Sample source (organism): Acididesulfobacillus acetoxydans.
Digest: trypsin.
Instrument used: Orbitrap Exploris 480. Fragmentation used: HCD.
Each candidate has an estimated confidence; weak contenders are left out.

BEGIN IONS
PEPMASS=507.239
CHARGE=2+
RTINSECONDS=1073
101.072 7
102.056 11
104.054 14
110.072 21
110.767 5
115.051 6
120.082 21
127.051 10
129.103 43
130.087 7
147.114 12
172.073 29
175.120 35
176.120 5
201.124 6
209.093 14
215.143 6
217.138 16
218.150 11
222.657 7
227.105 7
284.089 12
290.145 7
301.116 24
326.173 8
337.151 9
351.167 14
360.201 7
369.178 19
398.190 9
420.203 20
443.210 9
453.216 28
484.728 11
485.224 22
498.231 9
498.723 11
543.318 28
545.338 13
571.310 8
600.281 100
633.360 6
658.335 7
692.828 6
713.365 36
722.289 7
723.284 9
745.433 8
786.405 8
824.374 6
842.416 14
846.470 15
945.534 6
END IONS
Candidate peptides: {"GNEIFYDR": "99%"}
Modifications: none
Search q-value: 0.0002
From protein: Integrator complex subunit 11 (DEACI_2884, A0A8S0XZ37)
Residues: 286-293
Taxon: Acididesulfobacillus acetoxydans
Precursor neutral mass: 1012.463 Da
Order not fixed by the main ion series: G1-N2
Fragment matches: 600.28 (y4); 713.37 (y5); 175.12 (y1); 172.07 (b2); 453.22 (y3); 301.12 (b3); 120.08 (Imm-F); 842.42 (y6); 284.09 (b3-NH3); 498.72 (parent-NH3²⁺); 102.06 (Imm-E); 498.23 (parent-H2O²⁺); 290.15 (y2)